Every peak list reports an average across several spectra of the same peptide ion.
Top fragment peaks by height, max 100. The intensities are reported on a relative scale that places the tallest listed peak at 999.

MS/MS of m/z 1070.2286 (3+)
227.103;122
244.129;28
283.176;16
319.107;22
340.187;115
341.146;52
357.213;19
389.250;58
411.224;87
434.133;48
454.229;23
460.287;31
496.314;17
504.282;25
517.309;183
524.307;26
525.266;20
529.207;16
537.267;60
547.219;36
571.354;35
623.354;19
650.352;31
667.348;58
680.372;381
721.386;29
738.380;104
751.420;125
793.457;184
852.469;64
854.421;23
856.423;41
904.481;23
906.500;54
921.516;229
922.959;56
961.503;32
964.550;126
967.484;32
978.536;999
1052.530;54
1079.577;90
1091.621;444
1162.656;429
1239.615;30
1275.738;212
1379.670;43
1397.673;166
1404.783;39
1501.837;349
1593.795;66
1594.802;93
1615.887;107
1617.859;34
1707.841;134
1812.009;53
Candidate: LDKFYALLDC[Carbamidomethyl]GTPVNPELALGQIYGATLR
Confidence: 99%
Modifications: carbamidomethylation on C10
Chemical formula: C146H230N36O43S
Calculated mass: 3207.6638 Da
Matched intensity: 92%
Backbone bonds with an ion: 21 of 28
Protein match: Probable hypoxanthine oxidase XdhD (xdhD, Q46814)
Residues: 830-858
Protein's organism: Escherichia coli
Order taken from the database: L1-K3, G11-T12, P13-V14, T27-R29
Peak labels:
389.250 → y3
460.287 → y4
517.309 → y5
680.372 → y6
793.457 → y7
921.516 → y8
978.536 → y9
1091.621 → y10
1162.656 → y11
1275.738 → y12
1404.783 → y13
1501.837 → y14
751.420 → y14^2
1615.887 → y15
1812.009 → y17
906.500 → y17^2
357.213 → b3
504.282 → b4
667.348 → b5
738.380 → b6
964.550 → b8
1079.577 → b9
1239.615 → b10
1397.673 → b12
1593.795 → b14
1707.841 → b15
854.421 → b15^2
904.481 → y8-NH3
961.503 → y9-NH3
340.187 → b3-NH3
244.129 → b4-NH3^2
1379.670 → b12-H2O
227.103 → internal PE
319.107 → internal C[Carbamidomethyl]GT
341.146 → internal NPE
411.224 → internal PELA
434.133 → internal DC[Carbamidomethyl]GT
454.229 → internal NPEL
524.307 → internal PELAL
537.267 → internal PVNPE
650.352 → internal PVNPEL
1594.802 → b14+i

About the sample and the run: Taxonomy: Escherichia coli. Fragmentation = HCD.